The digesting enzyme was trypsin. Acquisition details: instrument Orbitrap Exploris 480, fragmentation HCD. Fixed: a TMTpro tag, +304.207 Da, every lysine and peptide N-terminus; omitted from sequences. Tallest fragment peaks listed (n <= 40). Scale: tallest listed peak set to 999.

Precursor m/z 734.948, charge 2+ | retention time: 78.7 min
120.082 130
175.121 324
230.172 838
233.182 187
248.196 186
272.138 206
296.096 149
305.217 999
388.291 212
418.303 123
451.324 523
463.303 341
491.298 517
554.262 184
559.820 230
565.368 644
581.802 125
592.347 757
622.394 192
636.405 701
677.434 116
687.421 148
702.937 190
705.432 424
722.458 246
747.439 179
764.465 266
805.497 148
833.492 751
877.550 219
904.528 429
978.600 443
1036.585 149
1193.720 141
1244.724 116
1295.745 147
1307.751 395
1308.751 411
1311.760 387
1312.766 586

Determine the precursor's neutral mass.
1467.881 Da. Working: subtract the proton mass 1.00728 from the m/z, then multiply by 2.

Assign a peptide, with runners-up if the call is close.
  WTLQANK (0.99)

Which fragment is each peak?
305.22 (cleaved tag), 592.35 (b2), 833.49 (b4), 636.41 (y3), 565.37 (y2), 451.32 (y1), 491.30 (b1), 978.60 (y6), 904.53 (b5), 705.43 (b3), 463.30 (a1), 764.47 (y4), 877.55 (y5), 747.44 (y4-NH3), 687.42 (b3-H2O), 805.50 (a4), 677.43 (a3)